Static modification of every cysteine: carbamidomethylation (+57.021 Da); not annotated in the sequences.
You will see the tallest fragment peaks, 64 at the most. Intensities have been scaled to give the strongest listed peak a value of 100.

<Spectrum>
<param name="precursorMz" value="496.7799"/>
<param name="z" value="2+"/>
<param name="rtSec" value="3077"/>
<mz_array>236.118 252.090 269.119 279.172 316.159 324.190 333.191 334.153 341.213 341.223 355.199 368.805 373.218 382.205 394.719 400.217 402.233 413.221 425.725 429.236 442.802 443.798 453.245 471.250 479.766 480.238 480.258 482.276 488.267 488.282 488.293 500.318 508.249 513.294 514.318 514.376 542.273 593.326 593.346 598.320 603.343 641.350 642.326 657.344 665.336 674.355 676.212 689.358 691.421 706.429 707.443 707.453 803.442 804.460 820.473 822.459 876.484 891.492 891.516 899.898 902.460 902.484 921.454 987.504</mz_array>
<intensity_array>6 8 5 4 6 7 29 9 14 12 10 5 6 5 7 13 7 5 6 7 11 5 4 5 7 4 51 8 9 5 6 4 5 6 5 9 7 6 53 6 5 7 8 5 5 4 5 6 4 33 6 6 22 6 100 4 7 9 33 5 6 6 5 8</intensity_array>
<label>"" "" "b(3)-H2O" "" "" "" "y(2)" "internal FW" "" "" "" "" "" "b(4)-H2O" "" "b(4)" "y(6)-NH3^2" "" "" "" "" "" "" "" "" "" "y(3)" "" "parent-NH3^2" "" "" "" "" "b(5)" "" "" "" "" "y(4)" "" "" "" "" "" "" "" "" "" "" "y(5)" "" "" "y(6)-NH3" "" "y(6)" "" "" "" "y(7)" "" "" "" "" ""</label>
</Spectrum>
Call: TANLLFWK 99%
Modified residues: none; Molecular formula: C49H73N11O11; Mass error: -3.9 ppm; Intensity explained: 54%; Order not fixed by the main ion series: W7-K8

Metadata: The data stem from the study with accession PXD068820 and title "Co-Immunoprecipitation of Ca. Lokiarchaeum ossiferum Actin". The sample under study is from Candidatus Lokiarchaeum ossiferum. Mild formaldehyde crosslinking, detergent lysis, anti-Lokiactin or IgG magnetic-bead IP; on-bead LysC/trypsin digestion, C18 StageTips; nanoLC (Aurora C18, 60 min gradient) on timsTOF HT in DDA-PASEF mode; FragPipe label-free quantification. The sample: material: formaldehyde-crosslinked cell lysate; treatment: anti-Lokiactin antibody pull-down; extract: immunoprecipitation, on-bead digest. Protease for the digest: trypsin. Spectrometer: timsTOF HT.